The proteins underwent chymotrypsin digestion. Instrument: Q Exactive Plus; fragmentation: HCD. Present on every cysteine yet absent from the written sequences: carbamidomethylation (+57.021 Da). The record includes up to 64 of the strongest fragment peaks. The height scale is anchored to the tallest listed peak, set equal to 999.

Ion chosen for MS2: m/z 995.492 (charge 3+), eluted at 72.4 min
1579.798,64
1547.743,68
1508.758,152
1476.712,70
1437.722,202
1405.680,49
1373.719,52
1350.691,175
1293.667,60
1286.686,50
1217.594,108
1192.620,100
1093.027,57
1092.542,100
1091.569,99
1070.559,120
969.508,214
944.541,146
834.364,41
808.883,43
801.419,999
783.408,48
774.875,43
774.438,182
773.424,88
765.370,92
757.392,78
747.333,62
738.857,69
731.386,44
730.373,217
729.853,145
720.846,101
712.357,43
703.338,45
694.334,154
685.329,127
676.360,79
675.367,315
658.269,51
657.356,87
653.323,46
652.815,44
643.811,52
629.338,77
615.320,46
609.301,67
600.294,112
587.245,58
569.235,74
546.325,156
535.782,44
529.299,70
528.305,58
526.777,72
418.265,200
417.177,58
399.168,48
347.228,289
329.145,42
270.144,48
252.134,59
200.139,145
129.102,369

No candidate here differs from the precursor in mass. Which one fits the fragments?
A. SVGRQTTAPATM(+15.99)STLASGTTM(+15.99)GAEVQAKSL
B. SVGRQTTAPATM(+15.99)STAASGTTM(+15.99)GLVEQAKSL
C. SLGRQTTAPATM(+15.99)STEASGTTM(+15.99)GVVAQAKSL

SVGRQTTAPATM(+15.99)STAASGTTM(+15.99)GLVEQAKSL, labeled B. Ion types: b and y; matched: 17 for A, 26 for B and 5 for C.

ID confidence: firm
Labelled peaks: int. AK 200.139 | int. TAP-H2O 252.134 | int. TAP 270.144 | int. EQA 329.145 | y3 347.228 | int. PATM(+15.99) 417.177 | y4 418.265 | b11-H2O²⁺ 526.777 | y5-NH3 529.299 | b11²⁺ 535.782 | y5 546.325 | b12-H2O²⁺ 600.294 | b12²⁺ 609.301 | b6 629.338 | b13-H2O²⁺ 643.811 | b13²⁺ 652.815 | b13²⁺ 13C 653.323 | y6-H2O 657.356 | y6 675.367 | b14-H2O²⁺ 694.334 | b14²⁺ 703.338 | b15-H2O²⁺ 729.853 | b15²⁺ 738.857 | b16-H2O²⁺ 765.370 | a8 773.424 | y7 774.438 | b8-H2O 783.408 | b8 801.419 | b17-H2O²⁺ 808.883 | y9 944.541 | b10 969.508 | b11 1070.559 | y10 1091.569 | y11 1192.620 | b12 1217.594 | y13-CH4SO 1286.686 | y12 1293.667 | y13 1350.691 | y14-CH4SO 1373.719 | b14 1405.680 | y14 1437.722 | b15 1476.712 | y15 1508.758 | b16 1547.743 | y16 1579.798